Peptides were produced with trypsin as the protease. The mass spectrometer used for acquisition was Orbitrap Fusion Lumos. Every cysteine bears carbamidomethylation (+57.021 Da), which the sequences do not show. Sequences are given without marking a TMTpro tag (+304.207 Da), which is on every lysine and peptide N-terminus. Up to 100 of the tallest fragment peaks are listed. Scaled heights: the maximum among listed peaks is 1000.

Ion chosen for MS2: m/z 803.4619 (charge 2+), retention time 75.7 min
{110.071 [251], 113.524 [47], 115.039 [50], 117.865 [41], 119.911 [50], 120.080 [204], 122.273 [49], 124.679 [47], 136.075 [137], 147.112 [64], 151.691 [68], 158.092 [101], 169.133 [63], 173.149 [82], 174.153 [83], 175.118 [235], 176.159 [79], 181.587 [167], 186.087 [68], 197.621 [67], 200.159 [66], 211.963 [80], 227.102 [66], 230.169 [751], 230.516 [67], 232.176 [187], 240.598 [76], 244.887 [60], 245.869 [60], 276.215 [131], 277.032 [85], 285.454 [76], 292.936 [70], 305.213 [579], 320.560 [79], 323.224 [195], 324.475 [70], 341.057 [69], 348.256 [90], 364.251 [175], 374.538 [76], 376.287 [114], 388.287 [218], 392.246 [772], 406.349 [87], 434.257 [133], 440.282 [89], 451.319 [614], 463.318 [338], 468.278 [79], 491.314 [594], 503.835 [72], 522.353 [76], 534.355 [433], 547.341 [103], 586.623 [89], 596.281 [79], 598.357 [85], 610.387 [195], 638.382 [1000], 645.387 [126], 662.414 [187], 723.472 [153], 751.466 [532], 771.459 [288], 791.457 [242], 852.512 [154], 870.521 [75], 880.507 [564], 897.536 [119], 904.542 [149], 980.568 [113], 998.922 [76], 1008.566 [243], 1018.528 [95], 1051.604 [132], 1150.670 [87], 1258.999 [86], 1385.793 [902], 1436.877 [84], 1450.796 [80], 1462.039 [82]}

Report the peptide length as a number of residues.
It has 8 residues.

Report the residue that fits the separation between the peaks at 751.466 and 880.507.
Gap 129.041: glutamate (E), residue mass 129.043.

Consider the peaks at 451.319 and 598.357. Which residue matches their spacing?
The difference is 147.038, which corresponds to methionine (M) with oxidation, residue mass 147.035.

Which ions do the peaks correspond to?
451.319 y1 +K | 598.357 y2 +M[+15.9949] | 392.246 b1 +S | 491.314 b2 +V | 638.382 b3 +F | 751.466 b4 +L | 880.507 b5 +E | 1008.566 b6 +Q | 534.355 y2-CH4SO | 662.414 y3-CH4SO | 791.457 y4-CH4SO | 904.542 y5-CH4SO | 1051.604 y6-CH4SO | 1150.670 y7-CH4SO | 364.251 a1 | 463.318 a2 | 610.387 a3 | 723.472 a4 | 852.512 a5 | 980.568 a6 | 771.459 parent-CH4SO++ | 120.080 immonium F | 305.213 whole tag

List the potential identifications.
SVFLEQM[+15.9949]K (almost certain)

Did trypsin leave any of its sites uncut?
Missed sites: 0.

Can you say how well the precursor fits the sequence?
Using the theoretical m/z of 803.4619, one obtains an error of 0.0 ppm.